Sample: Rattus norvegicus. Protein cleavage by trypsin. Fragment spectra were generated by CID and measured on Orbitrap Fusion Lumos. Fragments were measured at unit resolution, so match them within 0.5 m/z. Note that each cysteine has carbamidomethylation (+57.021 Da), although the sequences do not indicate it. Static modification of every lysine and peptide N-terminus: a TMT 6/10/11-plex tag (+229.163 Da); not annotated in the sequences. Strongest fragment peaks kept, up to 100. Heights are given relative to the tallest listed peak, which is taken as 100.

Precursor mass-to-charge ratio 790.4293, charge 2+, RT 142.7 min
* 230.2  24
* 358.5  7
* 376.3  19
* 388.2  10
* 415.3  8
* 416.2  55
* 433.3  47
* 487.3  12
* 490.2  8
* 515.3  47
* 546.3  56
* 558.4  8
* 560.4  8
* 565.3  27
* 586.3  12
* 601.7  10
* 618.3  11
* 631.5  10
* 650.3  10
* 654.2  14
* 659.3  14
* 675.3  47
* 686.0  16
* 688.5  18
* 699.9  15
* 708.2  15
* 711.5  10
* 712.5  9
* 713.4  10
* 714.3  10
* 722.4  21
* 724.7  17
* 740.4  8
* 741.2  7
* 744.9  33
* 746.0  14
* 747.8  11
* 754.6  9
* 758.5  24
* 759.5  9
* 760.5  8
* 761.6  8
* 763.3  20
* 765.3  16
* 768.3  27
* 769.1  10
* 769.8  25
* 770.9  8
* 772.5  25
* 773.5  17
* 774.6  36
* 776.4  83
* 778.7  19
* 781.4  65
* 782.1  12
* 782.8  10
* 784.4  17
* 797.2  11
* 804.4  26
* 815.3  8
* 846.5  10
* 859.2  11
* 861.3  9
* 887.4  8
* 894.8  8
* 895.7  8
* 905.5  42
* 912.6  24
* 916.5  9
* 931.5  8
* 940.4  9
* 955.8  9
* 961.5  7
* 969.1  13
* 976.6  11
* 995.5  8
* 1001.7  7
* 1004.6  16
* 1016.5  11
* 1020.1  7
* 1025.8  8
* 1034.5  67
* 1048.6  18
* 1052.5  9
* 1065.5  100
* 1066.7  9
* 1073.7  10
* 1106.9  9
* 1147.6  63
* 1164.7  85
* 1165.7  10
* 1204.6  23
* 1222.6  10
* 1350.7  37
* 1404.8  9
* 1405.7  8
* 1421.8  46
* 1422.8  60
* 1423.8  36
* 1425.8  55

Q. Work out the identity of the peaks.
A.
376.3,y1
433.3,y2
546.3,y3
776.4,y5
1065.5,y7
1164.7,y8
416.2,b1
515.3,b2
804.4,b4
1034.5,b6
1147.6,b7
1204.6,b8
415.3,y2-H2O
758.5,y5-H2O
887.4,b5-H2O
1016.5,b6-H2O
388.2,a1
487.3,a2
675.3,b3 or y4
905.5,y6 or b5
781.4,prec-H2O(2+)
1066.7,y7 M+1
1165.7,y8 M+1

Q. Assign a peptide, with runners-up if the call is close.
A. WVCETELGK (99%)

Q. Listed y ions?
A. y1, y2, y3, y5, y7 and y8.

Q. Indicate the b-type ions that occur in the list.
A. b1, b2, b4, b6, b7 and b8.

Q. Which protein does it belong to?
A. Asialoglycoprotein receptor 1 (Asgr1, P02706), residues 274 to 282.